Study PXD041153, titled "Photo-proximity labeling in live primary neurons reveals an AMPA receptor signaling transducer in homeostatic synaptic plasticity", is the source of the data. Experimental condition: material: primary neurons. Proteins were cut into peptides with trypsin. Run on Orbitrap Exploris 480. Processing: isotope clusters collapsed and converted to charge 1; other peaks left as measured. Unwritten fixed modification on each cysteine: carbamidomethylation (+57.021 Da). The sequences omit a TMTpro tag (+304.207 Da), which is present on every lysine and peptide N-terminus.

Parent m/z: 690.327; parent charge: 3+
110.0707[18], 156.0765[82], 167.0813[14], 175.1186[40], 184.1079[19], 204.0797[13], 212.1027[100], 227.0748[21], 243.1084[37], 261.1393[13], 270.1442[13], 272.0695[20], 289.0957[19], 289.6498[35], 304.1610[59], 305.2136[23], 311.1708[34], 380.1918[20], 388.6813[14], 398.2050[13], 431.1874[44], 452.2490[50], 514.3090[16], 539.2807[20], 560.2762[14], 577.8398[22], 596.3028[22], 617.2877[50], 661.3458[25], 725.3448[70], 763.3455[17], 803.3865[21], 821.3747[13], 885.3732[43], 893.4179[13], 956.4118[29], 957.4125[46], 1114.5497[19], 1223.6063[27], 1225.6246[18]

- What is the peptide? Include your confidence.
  {"M[Oxidation]SGECAPNVSVSVSTSH": "99%"}

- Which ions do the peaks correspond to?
  m/z 156.0765: y1
m/z 243.1084: y2
m/z 431.1874: y4
m/z 617.2877: y6
m/z 803.3865: y8
m/z 452.2490: b1
m/z 539.2807: b2
m/z 596.3028: b3
m/z 725.3448: b4
m/z 885.3732: b5
m/z 956.4118: b6
m/z 661.3458: b4-CH4SO
m/z 821.3747: b5-CH4SO
m/z 184.1079: internal PN-CO
m/z 212.1027: internal PN
m/z 311.1708: internal PNV
m/z 398.2050: internal PNVS
m/z 110.0707: immonium H
m/z 305.2136: tag ion

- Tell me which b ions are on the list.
  b1, b2, b3, b4, b5 and b6.

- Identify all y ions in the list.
  y1, y2, y4, y6 and y8.